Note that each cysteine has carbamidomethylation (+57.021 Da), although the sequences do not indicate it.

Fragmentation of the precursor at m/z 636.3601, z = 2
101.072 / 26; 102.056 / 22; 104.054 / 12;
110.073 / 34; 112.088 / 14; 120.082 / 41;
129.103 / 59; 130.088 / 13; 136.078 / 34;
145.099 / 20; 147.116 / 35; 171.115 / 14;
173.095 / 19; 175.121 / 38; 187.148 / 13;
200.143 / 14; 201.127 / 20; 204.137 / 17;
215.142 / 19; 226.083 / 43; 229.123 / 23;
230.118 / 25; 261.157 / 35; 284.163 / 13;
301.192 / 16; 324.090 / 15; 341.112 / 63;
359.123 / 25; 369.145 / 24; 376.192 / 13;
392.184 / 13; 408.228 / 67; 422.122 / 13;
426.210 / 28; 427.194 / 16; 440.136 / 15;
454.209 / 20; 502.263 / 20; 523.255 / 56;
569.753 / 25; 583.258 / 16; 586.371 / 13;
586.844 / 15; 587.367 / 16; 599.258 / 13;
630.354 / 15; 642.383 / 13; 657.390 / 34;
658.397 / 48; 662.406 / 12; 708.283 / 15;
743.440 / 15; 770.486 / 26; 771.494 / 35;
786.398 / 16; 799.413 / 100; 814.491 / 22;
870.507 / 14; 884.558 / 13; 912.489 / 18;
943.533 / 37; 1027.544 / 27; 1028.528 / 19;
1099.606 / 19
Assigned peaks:
- 175.121: y1
- 630.354: y5
- 743.440: y6
- 814.491: y7
- 943.533: y8
- 1099.606: y10
- 173.095: b2
- 230.118: b3
- 145.099: a2
- 101.072: Imm-Q
- 102.056: Imm-E
- 112.088: Imm-R-NH3
Possible identities: {"TAGVEALQLVDR": 0.90}
Mass error: +13.8 ppm; Bond coverage: 7 of 11; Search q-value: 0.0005; From protein: Prolyl 3-hydroxylase 2 (P3H2, Q8IVL5); Order not shown by the fragments: T1-A2, Q8-D11

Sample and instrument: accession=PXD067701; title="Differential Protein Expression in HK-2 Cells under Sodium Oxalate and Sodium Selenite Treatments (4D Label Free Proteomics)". The sample derives from Homo sapiens. Conditions of this sample: strain: HK-2; material: cells; treatment: sodium oxalate. enzyme=trypsin. Note that the data were acquired on Q Exactive with HCD fragmentation.